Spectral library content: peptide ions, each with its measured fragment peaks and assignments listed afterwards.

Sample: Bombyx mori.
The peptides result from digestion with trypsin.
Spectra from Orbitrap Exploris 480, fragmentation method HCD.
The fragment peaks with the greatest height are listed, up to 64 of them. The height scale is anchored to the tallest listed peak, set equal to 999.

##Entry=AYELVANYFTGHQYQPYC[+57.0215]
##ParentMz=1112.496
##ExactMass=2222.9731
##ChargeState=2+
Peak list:
179.049	421 y1+
207.113	437 a2+
215.139	42 int(EL-CO)
233.129	578 int(PY-CO)
235.108	501 b2+
243.134	88 int(EL)
261.124	441 int(PY)
293.113	101 int(YE)
323.146	41 int(GHQ)
324.193	42 int(ELV-H2O)
336.117	52
342.112	458 y2+
342.202	46 int(ELV)
364.151	659 b3+
406.198	89 int(YEL)
413.240	49 int(ELVA)
419.242	56
435.187	43
439.165	999 y3+
449.242	52 a4+
463.221	46
477.234	278 b4+
548.292	60
549.211	88 y4-H2O+
557.247	59 int(HQYQ)
567.224	46 y4+
571.263	47
576.304	96 b5+
614.269	89
647.344	43 b6+
715.317	118
734.327	83
791.348	58
848.371	47
862.388	133
919.407	91
924.446	48 b8+
995.409	47 y7+
1011.435	47
1025.449	89
1052.430	47 y8+
1063.505	48
1082.478	77
1139.490	103
1153.486	48 y9+
1176.589	54
1182.540	42
1210.530	181
1300.538	58 y10+
1309.593	62
1366.641	72 b12+
1463.610	44 y11+
1494.696	91 b13+
1577.659	50 y12+
1578.643	57
1648.693	109 y13+
1657.774	111 b14+
1674.798	67
1726.754	126
1727.728	96
1757.841	41 a15+
1758.828	52
1768.822	51 b15-NH3+
1785.836	202 b15+
Estimated probability: 99%

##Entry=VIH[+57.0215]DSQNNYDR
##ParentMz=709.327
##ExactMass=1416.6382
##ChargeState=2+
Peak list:
158.093	77 y1-NH3+
167.093	109
175.119	770 y1+
185.165	256 a2+
213.159	32 b2+
247.155	33
253.094	47
273.120	61 y2-NH3+
290.147	50 y2+
302.118	26
308.172	39 int(IH[+57.0215])
310.115	71 int(H[+57.0215]D)
397.148	27 int(H[+57.0215]DS)
407.240	208 b3+
436.183	33 y3-NH3+
450.281	61
453.210	55 y3+
483.223	25 b8++
522.269	179 b4+
550.227	31 y4-NH3+
567.250	67 y4+
581.300	39
586.225	27
594.243	28 y9-H2O++
594.737	216 y9-NH3++
603.251	999 y9++
609.301	70 b5+
626.327	39
638.248	44
651.284	102 y10-NH3++
659.793	654 y10++
664.790	28
665.278	27
681.299	130 y5+
691.339	24
692.309	46
700.323	102 precursor-H2O++
700.814	320 precursor-NH3++
737.365	73 b6+
753.294	34
792.328	24 y6-NH3+
809.352	90 y6+
851.404	86 b7+
896.384	286 y7+
912.319	55
936.376	51
965.440	119 b8+
994.390	35 y8-NH3+
1011.413	274 y8+
1013.372	31
1031.377	93
1051.400	91
1100.414	44
1128.504	54 b9+
1144.465	47
1148.465	36
1188.477	64 y9-NH3+
1189.466	24
1201.437	26
1205.490	265 y9+
1226.502	53 b10-NH3+
1243.535	207 b10+
1261.558	38
1262.544	31
Estimated probability: 90%

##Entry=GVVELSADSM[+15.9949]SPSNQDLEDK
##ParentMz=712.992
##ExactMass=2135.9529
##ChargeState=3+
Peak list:
157.098	877 b2+
157.133	163
159.077	150
185.093	122
185.129	135
201.124	469
211.144	293
215.139	173
229.119	856
235.075	181
243.135	112
244.132	107 y2-H2O+
256.166	555 b3+
262.140	519 y2+
273.136	219
274.104	233 int(SAD)
286.140	106
301.129	405
312.157	113
318.156	234
336.169	107
354.157	144
364.163	131
373.173	257 y3-H2O+
385.210	289 b4+
391.184	207 y3+
399.226	118
504.269	214 y4+
506.236	163
516.226	124
523.245	189 y9++
523.746	280
528.259	147
534.229	357
542.224	158 int(PSNQD)
544.249	193
551.277	133
558.253	126 y10-NH3++
615.272	237
619.297	225 y5+
643.287	173
669.304	185
671.280	198
686.341	459
696.319	219
697.297	282
748.353	119
780.342	136
861.401	168 y7+
862.401	234
895.368	183
948.426	180 y8+
949.435	331
1028.470	123
1029.473	155
1042.430	113
1045.483	548 y9+
1046.484	999
1115.496	130 y10-NH3+
1116.503	137 y10-NH3+ iso1
1132.513	220 y10+
1133.515	430
1134.521	434
1243.512	116
Estimated probability: 99%

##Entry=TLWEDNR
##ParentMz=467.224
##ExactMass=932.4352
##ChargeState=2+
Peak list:
101.071	98
112.087	15 imm R-NH3
116.017	18
120.081	17
129.102	12
130.065	22
132.081	27
136.076	19
141.103	25
142.123	28
143.118	51
147.113	11
158.093	20 y1-NH3+
159.092	277 imm W
169.134	14
170.060	86
175.119	69 y1+
187.087	16
187.144	999 a2+
203.049	12
215.139	84 b2+
216.102	14
255.110	13
272.136	51 y2-NH3+
272.176	12
288.134	11 int(WE-CO)
289.162	370 y2+
299.104	13
316.130	15 int(WE)
351.646	87 y5-NH3++
358.161	15
370.136	12
387.164	22 y3-NH3+
404.190	93 y3+
414.128	13
515.222	35 y4-H2O+
516.211	20 y4-NH3+
533.232	220 y4+
588.236	13
684.277	10
685.260	26
702.287	46 y5-NH3+
718.332	12
719.312	692 y5+
730.438	11
832.396	23 y6+
Estimated probability: 99%

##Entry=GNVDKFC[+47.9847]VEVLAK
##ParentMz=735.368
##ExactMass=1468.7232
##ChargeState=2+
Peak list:
155.045	87 b2-NH3+
157.134	101 int(LA-CO)
159.092	49
172.072	435 b2+
175.119	127
185.129	80 int(LA)
185.165	54 int(VL-CO)
200.140	111 y2-H2O+
201.124	86 y2-NH3+
212.103	45
213.160	40 int(VL)
218.150	752 y2+
226.119	147
228.135	49
229.118	82 int(VE)
232.141	37
240.099	103
243.113	138
244.129	135 int(DK)
271.108	62
271.141	87 b3+
289.163	89
331.235	999 y3+
339.165	51
342.205	40 int(EVL)
356.199	42
369.139	43 b4-NH3+
386.167	100 b4+
430.304	479 y4+
514.264	87 b5+
541.340	55 y5-H2O+
559.349	605 y5+
633.339	44 a6+
641.265	59
643.319	81 b6-H2O+
644.311	65 b6-NH3+
655.281	45
658.418	215 y6+
661.333	256 b6+
704.377	205
715.383	41
717.302	41
730.352	48
737.364	42
770.291	41
795.347	38
812.369	43
829.422	87
849.428	48
868.382	53
869.379	70
883.397	63 a8+
894.363	43 b8-NH3+
911.393	64 b8+
932.453	41
956.513	51
957.520	66
958.471	48
1022.491	37
1023.484	44
1040.442	65 b9+
1057.531	47
1071.443	45
1199.603	58 y10+
Estimated probability: 90%